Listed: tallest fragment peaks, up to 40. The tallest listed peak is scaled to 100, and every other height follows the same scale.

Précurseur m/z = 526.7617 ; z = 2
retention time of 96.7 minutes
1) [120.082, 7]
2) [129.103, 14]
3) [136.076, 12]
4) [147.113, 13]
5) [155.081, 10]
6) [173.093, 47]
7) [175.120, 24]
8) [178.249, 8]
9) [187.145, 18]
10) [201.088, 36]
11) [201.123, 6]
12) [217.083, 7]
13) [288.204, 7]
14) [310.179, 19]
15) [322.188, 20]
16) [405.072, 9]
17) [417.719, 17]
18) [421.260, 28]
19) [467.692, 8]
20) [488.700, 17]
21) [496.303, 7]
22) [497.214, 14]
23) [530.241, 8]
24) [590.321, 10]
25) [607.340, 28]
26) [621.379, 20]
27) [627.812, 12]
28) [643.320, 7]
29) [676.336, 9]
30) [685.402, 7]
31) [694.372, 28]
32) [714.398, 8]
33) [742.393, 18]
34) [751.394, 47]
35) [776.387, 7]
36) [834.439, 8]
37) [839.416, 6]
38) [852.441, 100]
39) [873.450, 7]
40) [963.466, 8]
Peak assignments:
- 120.082: Imm-F
- 173.093: a(2)+
- 175.120: y(1)+
- 201.088: b(2)+
- 322.188: y(2)+
- 417.719: y(7)-H2O++
- 421.260: y(3)+
- 607.340: y(4)+
- 694.372: y(5)+
- 751.394: y(6)+
- 834.439: y(7)-H2O+
- 852.441: y(7)+
- 963.466: y(8)-H2O+
Possible identities: {"AETGSWVFR": "99%"}
Modified residues: none | Precursor mass error: +0.1 ppm | Bonds covered: 7 of 8 | Organism: Caenorhabditis elegans | Neutral mass: 1051.509 Da | Residues the ladder does not order: A1-E2

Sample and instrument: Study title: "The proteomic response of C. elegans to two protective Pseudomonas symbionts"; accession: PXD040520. organism=Caenorhabditis elegans. Sample conditions: material: whole body; genotype: wild type; treatment: Pseudomonas lurida MYb11; time: 12 h post L4 (young adult); medium: peptone-free medium plates. Digested with trypsin. Instrument: Orbitrap Fusion Lumos (fragmentation by HCD).